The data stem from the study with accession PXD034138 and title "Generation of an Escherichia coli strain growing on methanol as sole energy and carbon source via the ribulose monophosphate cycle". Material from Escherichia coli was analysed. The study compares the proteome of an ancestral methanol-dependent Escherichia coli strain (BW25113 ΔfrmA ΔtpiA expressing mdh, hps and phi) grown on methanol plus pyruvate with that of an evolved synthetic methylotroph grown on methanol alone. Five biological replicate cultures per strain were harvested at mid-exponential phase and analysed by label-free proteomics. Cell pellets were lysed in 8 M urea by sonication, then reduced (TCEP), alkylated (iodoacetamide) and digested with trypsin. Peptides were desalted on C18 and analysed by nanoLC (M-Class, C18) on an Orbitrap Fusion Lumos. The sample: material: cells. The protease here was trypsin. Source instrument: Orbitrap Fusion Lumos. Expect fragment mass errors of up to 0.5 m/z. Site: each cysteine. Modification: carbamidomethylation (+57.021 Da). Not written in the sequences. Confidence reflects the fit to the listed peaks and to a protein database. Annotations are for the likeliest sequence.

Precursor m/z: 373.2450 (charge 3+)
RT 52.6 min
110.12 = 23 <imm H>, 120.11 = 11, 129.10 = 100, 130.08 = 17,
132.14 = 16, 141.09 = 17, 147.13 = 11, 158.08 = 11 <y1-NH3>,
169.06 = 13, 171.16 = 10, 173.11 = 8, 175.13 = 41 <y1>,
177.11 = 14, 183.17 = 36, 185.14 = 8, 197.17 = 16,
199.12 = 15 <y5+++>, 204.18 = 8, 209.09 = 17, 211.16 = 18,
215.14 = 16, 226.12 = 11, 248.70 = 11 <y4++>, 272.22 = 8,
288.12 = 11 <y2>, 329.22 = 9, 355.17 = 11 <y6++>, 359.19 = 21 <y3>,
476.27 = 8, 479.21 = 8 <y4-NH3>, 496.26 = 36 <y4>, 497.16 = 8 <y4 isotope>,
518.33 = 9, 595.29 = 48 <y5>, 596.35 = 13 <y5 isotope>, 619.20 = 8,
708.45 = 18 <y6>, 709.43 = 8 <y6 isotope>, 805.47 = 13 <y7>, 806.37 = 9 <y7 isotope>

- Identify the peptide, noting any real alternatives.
  IKAPIVHALR
Conf.: 98%

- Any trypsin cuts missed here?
  Yes; the enzyme missed 1, after K2.

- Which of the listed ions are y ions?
  y1, y2, y3, y4, y5, y6 and y7.

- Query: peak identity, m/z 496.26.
  That's y4 at m/z 496.26, in other words the last 4 residues (HALR), charge 1+.